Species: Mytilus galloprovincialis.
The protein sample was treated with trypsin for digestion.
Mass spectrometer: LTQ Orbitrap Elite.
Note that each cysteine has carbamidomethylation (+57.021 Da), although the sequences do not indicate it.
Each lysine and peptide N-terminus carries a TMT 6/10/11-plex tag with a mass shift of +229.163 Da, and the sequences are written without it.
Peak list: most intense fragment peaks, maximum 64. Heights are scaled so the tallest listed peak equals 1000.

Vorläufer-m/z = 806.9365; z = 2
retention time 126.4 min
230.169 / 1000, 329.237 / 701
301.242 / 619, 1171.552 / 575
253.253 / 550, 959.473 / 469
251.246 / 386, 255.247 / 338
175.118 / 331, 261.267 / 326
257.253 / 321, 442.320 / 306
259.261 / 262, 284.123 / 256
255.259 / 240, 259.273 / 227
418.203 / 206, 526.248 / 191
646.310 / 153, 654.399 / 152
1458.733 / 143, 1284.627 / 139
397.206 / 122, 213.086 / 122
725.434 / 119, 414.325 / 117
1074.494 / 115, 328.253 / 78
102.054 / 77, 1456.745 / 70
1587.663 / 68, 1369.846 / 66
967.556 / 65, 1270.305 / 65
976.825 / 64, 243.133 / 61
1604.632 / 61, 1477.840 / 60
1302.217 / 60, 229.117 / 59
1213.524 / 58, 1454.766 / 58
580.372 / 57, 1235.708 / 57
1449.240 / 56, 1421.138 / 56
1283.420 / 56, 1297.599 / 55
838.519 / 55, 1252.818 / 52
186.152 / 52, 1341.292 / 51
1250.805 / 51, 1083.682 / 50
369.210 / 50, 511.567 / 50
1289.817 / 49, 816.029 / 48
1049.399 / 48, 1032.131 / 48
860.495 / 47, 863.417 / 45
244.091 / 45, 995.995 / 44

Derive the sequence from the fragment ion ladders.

From precursor m/z 806.9365 and charge 2+, the neutral mass comes to 1611.858 Da.

From a start of water plus a proton (19.018), the y ions read from the C-terminal end:
y1 175.118: +156.100 = R
y3 418.203: +243.085 = a gap that could be D + Q, or E + N, or G + W
y5 646.310: +228.107 = a gap that could be D + L/I, or E + V, or M + P
y? 959.473: +313.163 = an open gap
y? 1074.494: +115.021 = D
y? 1171.552: +97.058 = P
y? 1284.627: +113.075 = L/I
The gap from the last y ion to the whole peptide (MH+) is 328.24, which corresponds to V with the terminal +229.16

b ladder (N-terminus first), start = proton (1.007):
b1 329.237: +328.230 = V with the terminal +229.16
b2 442.320: +113.083 = L/I
b4 654.399: +212.079 = a gap that could be D + P
b5 725.434: +71.035 = A
b6 838.519: +113.085 = L/I
b7 967.556: +129.037 = E

Reading, N- to C-terminus: VLPDALE<228.107><243.085>R (unresolved stretches are given as masses). L stands for leucine or isoleucine, which have the same mass.

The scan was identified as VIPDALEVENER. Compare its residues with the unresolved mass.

- VE: calculated 228.111, observed 228.107
- NE: calculated 243.086, observed 243.085
Peptide mass: 1611.867 Da (calculated).

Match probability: 99%
Peak identities: 175.118: y1 | 418.203: y3 | 646.310: y5 | 959.473: y8 | 1074.494: y9 | 1171.552: y10 | 1284.627: y11 | 329.237: b1 | 442.320: b2 | 654.399: b4 | 725.434: b5 | 838.519: b6 | 967.556: b7 | 301.242: a1 | 414.325: a2 | 284.123: internal PDA | 397.206: internal IPDA | 526.248: internal PDALE | 102.054: Imm-E | 230.169: intact tag